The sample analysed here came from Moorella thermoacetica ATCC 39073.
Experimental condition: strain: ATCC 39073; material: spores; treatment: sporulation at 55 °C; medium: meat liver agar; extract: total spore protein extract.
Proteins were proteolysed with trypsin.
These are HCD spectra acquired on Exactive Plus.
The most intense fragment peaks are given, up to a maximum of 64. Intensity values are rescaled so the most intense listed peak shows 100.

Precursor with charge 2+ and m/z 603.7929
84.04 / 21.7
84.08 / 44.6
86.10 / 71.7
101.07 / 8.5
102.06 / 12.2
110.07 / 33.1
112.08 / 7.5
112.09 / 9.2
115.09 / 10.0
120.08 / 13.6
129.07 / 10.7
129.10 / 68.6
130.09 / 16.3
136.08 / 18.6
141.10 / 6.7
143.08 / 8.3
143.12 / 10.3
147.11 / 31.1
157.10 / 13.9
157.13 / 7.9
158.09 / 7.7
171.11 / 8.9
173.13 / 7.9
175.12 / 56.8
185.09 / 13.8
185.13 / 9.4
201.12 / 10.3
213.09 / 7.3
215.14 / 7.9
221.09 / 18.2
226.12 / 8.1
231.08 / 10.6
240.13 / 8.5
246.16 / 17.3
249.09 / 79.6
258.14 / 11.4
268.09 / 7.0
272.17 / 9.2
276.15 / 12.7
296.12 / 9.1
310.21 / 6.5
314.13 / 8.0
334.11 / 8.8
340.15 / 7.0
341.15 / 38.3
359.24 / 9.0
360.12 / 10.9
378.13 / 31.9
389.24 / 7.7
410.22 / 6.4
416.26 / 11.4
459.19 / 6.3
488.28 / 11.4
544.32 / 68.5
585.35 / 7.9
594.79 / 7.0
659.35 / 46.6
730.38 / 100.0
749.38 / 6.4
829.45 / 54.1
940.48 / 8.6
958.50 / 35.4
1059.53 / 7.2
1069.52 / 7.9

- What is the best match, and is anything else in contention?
  M[Oxidation]TEVADGAGLAR - 99%

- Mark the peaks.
  - 84.04: Imm-E-H2O
- 86.10: Imm-L/I
- 101.07: internal-GA-CO
- 102.06: Imm-E
- 112.09: Imm-R-NH3
- 129.07: internal-GA
- 143.12: internal-VA-CO
- 157.13: internal-LA-CO
- 158.09: y1-NH3
- 171.11: internal-VA
- 175.12: y1
- 185.09: b2-CH4SO
- 185.13: internal-LA
- 221.09: a2
- 231.08: b2-H2O
- 246.16: y2
- 249.09: b2
- 314.13: b3-CH4SO
- 359.24: y3
- 360.12: b3-H2O
- 378.13: b3
- 416.26: y4
- 459.19: b4-H2O
- 544.32: y6
- 594.79: p-H2O++
- 659.35: y7
- 730.38: y8
- 829.45: y9
- 940.48: y10-H2O
- 958.50: y10
- 1059.53: y11

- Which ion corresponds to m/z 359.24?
  That peak, m/z 359.24, is y3: the last 3 residues (LAR), charge 1+.